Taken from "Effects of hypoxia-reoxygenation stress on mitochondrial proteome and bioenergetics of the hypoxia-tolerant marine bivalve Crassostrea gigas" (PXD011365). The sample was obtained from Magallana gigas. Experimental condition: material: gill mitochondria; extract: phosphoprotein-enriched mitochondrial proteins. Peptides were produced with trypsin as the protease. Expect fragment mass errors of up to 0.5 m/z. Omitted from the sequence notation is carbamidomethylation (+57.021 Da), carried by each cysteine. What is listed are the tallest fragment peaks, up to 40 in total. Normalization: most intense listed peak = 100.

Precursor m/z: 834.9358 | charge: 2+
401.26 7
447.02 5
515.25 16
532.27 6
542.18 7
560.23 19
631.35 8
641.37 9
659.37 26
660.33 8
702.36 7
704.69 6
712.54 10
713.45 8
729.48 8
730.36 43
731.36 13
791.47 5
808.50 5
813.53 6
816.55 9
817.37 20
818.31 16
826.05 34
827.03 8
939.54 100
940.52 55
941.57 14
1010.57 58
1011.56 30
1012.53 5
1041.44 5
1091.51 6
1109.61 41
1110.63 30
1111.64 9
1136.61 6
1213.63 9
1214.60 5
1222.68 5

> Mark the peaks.
y3 +PER = 401.26, y4 +N = 515.25, y6 +TI = 729.48, y8 +PL = 939.54, y9 +A = 1010.57, y10 +V = 1109.61, y11 +I = 1222.68, b4 = 447.02, b5 +I = 560.23, b6 +V = 659.37, b7 +A = 730.36, b10 +PLT = 1041.44, y10-H2O = 1091.51, b5-H2O = 542.18, b6-H2O = 641.37, b11-H2O = 1136.61, a5 = 532.27, a6 = 631.35, a7 = 702.36, prec-H2O++ = 826.05, b6 isotope = 660.33, b7 isotope = 731.36, y9 isotope = 1011.56, y10 isotope = 1110.63

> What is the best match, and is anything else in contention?
EADMIVAPLTINPER, 99%

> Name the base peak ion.
mz=939.54; ion=y8; description=the last 8 residues (PLTINPER), charge 1+

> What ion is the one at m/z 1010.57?
m/z 1010.57, ion y9, the last 9 residues (APLTINPER), charge 1+.